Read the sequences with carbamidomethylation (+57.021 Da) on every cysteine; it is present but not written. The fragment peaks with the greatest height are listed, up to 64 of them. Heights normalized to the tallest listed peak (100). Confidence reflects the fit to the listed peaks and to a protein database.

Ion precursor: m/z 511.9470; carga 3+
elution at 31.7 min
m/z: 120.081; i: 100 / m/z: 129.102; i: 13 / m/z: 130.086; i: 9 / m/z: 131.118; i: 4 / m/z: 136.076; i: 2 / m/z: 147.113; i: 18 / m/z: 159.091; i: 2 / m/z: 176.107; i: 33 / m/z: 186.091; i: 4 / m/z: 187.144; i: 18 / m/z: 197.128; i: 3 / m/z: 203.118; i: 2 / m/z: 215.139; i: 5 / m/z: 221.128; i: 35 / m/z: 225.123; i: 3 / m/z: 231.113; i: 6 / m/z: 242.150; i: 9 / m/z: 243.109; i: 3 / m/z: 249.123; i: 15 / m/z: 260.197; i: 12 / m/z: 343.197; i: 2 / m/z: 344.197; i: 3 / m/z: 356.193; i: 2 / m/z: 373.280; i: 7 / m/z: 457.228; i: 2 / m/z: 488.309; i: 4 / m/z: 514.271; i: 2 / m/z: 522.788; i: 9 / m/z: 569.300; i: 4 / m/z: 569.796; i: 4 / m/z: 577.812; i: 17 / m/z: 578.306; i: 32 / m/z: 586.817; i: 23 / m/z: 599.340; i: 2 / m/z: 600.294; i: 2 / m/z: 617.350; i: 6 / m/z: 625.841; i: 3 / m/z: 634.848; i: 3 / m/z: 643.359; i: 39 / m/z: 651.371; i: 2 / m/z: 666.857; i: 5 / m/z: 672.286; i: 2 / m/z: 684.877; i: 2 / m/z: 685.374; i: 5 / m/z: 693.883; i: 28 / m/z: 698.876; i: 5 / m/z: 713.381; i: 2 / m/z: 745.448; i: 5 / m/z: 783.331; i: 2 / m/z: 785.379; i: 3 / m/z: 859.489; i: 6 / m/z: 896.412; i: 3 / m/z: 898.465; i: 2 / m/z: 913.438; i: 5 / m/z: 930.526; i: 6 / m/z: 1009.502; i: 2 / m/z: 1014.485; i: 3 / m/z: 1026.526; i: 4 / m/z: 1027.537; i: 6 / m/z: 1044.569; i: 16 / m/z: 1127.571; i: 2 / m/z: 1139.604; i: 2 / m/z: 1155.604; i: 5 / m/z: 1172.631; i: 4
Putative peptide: FTIQNANKEDILK
Assignment confidence: 99%
Not ruled out: none
Precursor error: -0.4 ppm
Intensity explained: 82%
Backbone bonds with an ion: 12 of 12
Assignments: immonium F (120.081); y(1)-H2O (129.102); y(1)-NH3 (130.086); y(1) (147.113); y(3)^2+ (187.144); internal TI-H2O (197.128); internal TI (215.139); a(2) (221.128); b(2)-H2O (231.113); internal IQ (242.150); internal QN (243.109); b(2) (249.123); y(2) (260.197); internal TIQ (343.197); b(3)-H2O (344.197); internal IQN (356.193); y(3) (373.280); y(4) (488.309); y(9)-NH3^2+ (514.271); y(9)^2+ (522.788); y(10)-H2O^2+ (577.812); y(10)-NH3^2+ (578.306); y(10)^2+ (586.817); y(5)-H2O (599.340); y(5) (617.350); y(11)-NH3^2+ (634.848); y(11)^2+ (643.359); y(12)-H2O^2+ (684.877); y(12)-NH3^2+ (685.374); y(12)^2+ (693.883); y(6) (745.448); y(7) (859.489); y(8) (930.526); y(9)-NH3 (1027.537); y(9) (1044.569); y(10)-NH3 (1155.604); y(10) (1172.631)

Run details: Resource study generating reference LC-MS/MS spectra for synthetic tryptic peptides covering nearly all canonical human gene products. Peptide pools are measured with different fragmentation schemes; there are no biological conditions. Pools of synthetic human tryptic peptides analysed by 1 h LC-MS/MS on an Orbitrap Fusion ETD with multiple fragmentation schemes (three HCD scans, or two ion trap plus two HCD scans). Conditions of this sample: run type: standard. Precursors were fragmented using HCD. Sample: chemically synthesised peptides.